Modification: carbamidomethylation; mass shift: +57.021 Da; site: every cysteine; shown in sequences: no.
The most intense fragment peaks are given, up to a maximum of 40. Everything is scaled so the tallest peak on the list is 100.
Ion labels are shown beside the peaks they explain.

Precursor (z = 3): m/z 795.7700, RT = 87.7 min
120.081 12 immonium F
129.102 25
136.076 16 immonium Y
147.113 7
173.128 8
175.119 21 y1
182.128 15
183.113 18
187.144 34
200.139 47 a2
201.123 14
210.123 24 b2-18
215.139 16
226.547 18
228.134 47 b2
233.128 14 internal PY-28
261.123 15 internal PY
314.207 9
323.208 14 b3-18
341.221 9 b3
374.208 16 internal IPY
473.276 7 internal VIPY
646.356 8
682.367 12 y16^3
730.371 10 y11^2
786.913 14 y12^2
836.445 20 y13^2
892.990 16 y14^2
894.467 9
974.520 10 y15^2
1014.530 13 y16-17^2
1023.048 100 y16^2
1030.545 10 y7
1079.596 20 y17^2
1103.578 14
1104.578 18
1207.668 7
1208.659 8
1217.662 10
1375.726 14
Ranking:
- QVIPYIVLKEGDEYIFFRR, 99%
Formula: C114H173N27O29; Monoisotopic mass: 2384.2893 Da; Cleavages seen: 9 of 18; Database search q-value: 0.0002

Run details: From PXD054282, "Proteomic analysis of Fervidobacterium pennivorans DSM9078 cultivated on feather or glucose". Biological source: Fervidobacterium pennivorans DSM 9078. Sample conditions: strain: DSM 9078; genome: CP003260. Cleavage enzyme: trypsin. What were the spectra measured on? Orbitrap Exploris 480.